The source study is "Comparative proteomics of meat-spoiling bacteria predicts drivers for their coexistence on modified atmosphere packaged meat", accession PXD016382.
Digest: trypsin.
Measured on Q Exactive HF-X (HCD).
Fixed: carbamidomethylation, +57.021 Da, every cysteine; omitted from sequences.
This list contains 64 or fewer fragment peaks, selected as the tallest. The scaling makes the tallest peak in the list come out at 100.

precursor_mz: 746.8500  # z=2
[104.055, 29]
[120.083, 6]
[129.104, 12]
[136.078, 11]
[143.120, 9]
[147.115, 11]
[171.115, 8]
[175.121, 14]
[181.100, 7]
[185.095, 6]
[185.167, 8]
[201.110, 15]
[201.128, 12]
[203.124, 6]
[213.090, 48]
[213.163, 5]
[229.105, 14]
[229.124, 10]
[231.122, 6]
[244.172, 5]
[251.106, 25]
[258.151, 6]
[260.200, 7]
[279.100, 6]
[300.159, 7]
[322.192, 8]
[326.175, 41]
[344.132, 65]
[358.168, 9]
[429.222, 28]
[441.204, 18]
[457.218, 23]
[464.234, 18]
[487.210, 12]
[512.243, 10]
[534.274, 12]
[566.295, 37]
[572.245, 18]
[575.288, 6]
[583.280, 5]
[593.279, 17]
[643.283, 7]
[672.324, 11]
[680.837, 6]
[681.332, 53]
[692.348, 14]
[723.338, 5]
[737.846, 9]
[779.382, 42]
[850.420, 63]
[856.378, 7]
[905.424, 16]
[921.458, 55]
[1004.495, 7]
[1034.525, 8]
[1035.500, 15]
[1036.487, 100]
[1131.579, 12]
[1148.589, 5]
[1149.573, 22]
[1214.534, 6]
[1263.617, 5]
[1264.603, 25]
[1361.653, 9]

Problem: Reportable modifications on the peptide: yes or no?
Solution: The answer is yes: deamidation on N5.

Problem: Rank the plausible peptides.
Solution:
* MPDLN(+0.98)AASVESAMR [0.99]

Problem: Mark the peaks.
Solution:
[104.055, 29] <imm(M)>
[120.083, 6] <unknown>
[129.104, 12] <unknown>
[136.078, 11] <unknown>
[143.120, 9] <unknown>
[147.115, 11] <unknown>
[171.115, 8] <unknown>
[175.121, 14] <y1>
[181.100, 7] <unknown>
[185.095, 6] <PD-CO internal>
[185.167, 8] <unknown>
[201.110, 15] <a2>
[201.128, 12] <unknown>
[203.124, 6] <unknown>
[213.090, 48] <PD internal>
[213.163, 5] <unknown>
[229.105, 14] <b2>
[229.124, 10] <unknown>
[231.122, 6] <unknown>
[244.172, 5] <unknown>
[251.106, 25] <unknown>
[258.151, 6] <unknown>
[260.200, 7] <unknown>
[279.100, 6] <unknown>
[300.159, 7] <LN(+0.98)A internal>
[322.192, 8] <unknown>
[326.175, 41] <PDL internal>
[344.132, 65] <b3>
[358.168, 9] <unknown>
[429.222, 28] <a4>
[441.204, 18] <PDLN(+0.98) internal>
[457.218, 23] <b4>
[464.234, 18] <y4>
[487.210, 12] <unknown>
[512.243, 10] <PDLN(+0.98)A internal>
[534.274, 12] <unknown>
[566.295, 37] <unknown>
[572.245, 18] <b5>
[575.288, 6] <y11 2+>
[583.280, 5] <PDLN(+0.98)AA internal>
[593.279, 17] <y5>
[643.283, 7] <b6>
[672.324, 11] <y13-H2O 2+>
[680.837, 6] <unknown>
[681.332, 53] <y13 2+>
[692.348, 14] <y6>
[723.338, 5] <unknown>
[737.846, 9] <prec-H2O 2+>
[779.382, 42] <y7>
[850.420, 63] <y8>
[856.378, 7] <unknown>
[905.424, 16] <unknown>
[921.458, 55] <y9>
[1004.495, 7] <unknown>
[1034.525, 8] <unknown>
[1035.500, 15] <unknown>
[1036.487, 100] <y10>
[1131.579, 12] <unknown>
[1148.589, 5] <unknown>
[1149.573, 22] <y11>
[1214.534, 6] <unknown>
[1263.617, 5] <unknown>
[1264.603, 25] <y12>
[1361.653, 9] <y13>

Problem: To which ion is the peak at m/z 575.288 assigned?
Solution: m/z: 575.288 | Ion: y11 2+ | Description: the last 11 residues (LNAASVESAMR), charge 2+

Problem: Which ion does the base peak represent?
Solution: The m/z 1036.487 peak is y10, meaning the last 10 residues (NAASVESAMR), charge 1+.